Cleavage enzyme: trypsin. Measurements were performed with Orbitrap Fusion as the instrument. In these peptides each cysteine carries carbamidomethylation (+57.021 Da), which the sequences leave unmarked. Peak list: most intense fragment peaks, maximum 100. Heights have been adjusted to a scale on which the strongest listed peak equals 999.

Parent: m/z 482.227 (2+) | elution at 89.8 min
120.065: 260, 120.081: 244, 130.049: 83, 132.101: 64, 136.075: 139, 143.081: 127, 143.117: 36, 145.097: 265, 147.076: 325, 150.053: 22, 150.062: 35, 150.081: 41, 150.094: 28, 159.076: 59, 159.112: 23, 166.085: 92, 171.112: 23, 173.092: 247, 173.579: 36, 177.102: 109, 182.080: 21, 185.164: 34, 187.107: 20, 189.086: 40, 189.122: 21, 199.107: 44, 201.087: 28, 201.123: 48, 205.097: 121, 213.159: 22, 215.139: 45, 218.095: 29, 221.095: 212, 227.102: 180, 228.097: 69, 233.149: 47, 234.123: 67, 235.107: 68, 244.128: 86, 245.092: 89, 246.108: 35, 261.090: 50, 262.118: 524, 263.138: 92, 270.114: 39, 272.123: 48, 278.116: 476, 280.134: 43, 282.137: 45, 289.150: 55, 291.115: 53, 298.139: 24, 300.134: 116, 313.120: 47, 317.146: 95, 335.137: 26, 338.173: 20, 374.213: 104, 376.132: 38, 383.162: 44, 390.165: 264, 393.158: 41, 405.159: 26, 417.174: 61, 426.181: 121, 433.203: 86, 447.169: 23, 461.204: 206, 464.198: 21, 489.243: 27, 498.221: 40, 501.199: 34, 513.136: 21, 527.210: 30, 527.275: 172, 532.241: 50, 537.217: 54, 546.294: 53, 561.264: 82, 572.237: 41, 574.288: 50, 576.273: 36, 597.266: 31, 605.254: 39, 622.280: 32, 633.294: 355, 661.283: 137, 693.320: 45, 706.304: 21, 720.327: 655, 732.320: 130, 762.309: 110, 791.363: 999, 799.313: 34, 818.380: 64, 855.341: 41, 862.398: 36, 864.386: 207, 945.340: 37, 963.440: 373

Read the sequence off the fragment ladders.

The precursor m/z of 482.227 at charge 2+ translates to a neutral mass of 962.439 Da.

y ladder, starting at 19.018 for water plus a proton, read from the C-terminus:
y 374.213: +355.195 = an unresolved gap
y 489.243: +115.030 = D
y 576.273: +87.030 = S
y 633.294: +57.021 = G
y 720.327: +87.033 = S
y 791.363: +71.036 = A
y 862.398: +71.035 = A
Step from the final y ion to the whole peptide (MH+): 101.05 = T

Reading the b ions from the N-terminus, with a proton (1.007) as the start:
b2 173.092: +172.085 = maybe A + T; order not shown
b3 244.128: +71.036 = A
b 661.283: +417.155 = an unresolved gap
The whole peptide (MH+ - H2O) lies 284.15 above the last b ion, matching maybe Q + R; order not shown

From b 661.283, y 374.213 and the neutral mass: 71.04 = A

Result: TAASGSDA(284.15 Da), incomplete where a mass is shown.

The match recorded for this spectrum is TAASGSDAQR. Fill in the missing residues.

- QR: calculated 284.160, observed 284.15
The whole peptide comes to 962.442 Da, against 962.439 measured.

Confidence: 99%
Fragment ions: [(374.213, "y3"), (489.243, "y4"), (576.273, "y5"), (633.294, "y6"), (317.146, "y6++"), (720.327, "y7"), (791.363, "y8"), (862.398, "y9"), (173.092, "b2"), (244.128, "b3"), (661.283, "b8"), (572.237, "b7-H2O"), (145.097, "a2")]